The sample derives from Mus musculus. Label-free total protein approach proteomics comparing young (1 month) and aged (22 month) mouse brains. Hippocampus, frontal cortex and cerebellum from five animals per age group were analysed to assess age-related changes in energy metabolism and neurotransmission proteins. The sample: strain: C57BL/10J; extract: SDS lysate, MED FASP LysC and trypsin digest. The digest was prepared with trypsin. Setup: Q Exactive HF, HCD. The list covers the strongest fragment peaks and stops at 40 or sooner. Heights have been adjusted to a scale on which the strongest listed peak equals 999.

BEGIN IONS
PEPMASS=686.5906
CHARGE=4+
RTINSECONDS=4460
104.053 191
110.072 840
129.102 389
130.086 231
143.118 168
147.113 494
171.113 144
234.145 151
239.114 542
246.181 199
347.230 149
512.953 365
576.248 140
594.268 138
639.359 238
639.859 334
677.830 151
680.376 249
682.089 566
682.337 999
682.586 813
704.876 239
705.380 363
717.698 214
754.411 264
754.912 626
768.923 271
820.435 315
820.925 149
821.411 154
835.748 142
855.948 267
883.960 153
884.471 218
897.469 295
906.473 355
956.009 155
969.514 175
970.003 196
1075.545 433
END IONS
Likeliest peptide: HTGPNSPDTANDGFVRLRGLPFGCSK
Probability: 0.60
Fragment annotation: [(682.337, "precursor-NH3(4+)"), (110.072, "H immonium"), (682.586, "precursor-NH3(4+) 13C"), (682.089, "precursor-H2O(4+)"), (239.114, "b2"), (147.113, "y1"), (1075.545, "y20(2+)"), (129.102, "y1-H2O"), (512.953, "y14(3+)"), (768.923, "y14(2+)"), (130.086, "y1-NH3"), (969.514, "y18(2+)"), (143.118, "int. GL-CO"), (234.145, "y2"), (171.113, "int. GL"), (835.748, "y24(3+)"), (576.248, "b6-H2O"), (594.268, "b6")]